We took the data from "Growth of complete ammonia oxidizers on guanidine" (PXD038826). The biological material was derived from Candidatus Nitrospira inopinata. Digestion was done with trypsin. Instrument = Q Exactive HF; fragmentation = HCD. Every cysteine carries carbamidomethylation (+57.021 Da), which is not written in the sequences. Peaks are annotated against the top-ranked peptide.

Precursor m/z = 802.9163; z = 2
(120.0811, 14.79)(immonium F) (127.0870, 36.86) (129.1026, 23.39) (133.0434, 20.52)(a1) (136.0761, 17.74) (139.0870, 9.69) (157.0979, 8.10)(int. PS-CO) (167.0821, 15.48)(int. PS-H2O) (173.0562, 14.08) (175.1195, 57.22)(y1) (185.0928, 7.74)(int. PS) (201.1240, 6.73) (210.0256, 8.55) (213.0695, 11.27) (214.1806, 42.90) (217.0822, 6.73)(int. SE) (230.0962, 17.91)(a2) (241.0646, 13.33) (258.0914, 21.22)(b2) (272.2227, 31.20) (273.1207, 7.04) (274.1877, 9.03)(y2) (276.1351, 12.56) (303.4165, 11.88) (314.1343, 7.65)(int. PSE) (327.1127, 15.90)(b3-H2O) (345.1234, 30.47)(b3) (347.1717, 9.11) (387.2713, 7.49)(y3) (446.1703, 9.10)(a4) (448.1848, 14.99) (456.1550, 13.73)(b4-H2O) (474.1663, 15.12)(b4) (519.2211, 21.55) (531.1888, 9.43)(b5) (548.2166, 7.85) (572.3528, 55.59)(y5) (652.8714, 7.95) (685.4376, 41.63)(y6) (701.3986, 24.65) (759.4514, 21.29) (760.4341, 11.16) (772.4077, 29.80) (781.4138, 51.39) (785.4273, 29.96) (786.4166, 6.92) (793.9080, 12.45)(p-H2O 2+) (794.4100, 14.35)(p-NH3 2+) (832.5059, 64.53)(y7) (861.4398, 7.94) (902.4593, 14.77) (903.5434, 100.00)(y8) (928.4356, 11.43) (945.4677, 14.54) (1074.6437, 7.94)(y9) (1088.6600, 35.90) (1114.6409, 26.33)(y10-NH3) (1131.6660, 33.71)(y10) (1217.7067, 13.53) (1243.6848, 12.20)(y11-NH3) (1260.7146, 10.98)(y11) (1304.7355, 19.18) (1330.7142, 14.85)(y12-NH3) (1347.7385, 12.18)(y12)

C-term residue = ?
Arginine (R).

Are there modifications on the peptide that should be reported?
Yes. On the peptide: carbamylation on K6.

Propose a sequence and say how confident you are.
#1 CPSEGK(carb)AFLGQLVR, probability 90%

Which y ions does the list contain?
y1, y2, y3, y5, y6, y7, y8, y9, y10, y11 and y12.